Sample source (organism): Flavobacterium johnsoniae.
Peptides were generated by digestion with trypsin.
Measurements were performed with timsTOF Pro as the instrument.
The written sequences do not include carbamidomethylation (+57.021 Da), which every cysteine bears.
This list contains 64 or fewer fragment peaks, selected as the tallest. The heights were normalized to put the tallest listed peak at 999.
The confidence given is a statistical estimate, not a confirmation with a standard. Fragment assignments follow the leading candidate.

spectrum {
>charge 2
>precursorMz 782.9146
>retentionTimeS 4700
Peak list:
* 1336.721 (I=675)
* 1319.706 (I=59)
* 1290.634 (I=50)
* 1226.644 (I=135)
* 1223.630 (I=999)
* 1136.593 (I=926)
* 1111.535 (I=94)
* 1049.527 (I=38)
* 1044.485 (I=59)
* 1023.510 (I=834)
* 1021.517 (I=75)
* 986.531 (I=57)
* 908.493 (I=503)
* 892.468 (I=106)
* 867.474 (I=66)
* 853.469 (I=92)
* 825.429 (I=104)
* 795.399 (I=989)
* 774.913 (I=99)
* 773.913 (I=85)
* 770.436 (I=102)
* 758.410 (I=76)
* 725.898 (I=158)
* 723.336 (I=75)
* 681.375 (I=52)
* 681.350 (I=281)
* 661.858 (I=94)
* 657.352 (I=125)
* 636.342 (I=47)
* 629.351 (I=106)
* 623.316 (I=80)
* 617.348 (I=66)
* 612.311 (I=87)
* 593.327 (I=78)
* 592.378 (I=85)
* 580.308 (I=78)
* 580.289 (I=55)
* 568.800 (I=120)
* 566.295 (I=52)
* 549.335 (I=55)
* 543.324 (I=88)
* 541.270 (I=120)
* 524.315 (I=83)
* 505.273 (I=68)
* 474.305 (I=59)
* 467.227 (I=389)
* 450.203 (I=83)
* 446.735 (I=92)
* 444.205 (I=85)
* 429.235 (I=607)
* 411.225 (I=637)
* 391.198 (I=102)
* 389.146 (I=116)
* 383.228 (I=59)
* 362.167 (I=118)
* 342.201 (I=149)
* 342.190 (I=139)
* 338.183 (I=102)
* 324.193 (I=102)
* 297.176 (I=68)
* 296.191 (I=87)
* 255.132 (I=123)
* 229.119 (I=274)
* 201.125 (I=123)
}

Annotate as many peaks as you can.
338.183  y2
467.227  y3
580.308  y4
681.350  y5
795.399  y6
908.493  y7
1023.510  y8
1136.593  y9
568.800  y9(2+)
1223.630  y10
612.311  y10(2+)
1336.721  y11
229.119  b2
342.201  b3
429.235  b4
657.352  b6
770.436  b7
450.203  y3-NH3
1319.706  y11-NH3
324.193  b3-H2O
411.225  b4-H2O
524.315  b5-H2O
201.125  a2
629.351  a6
773.913  parent-H2O(2+)

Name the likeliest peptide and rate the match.
1. DILSLDLNTLEYR | near certain, 99%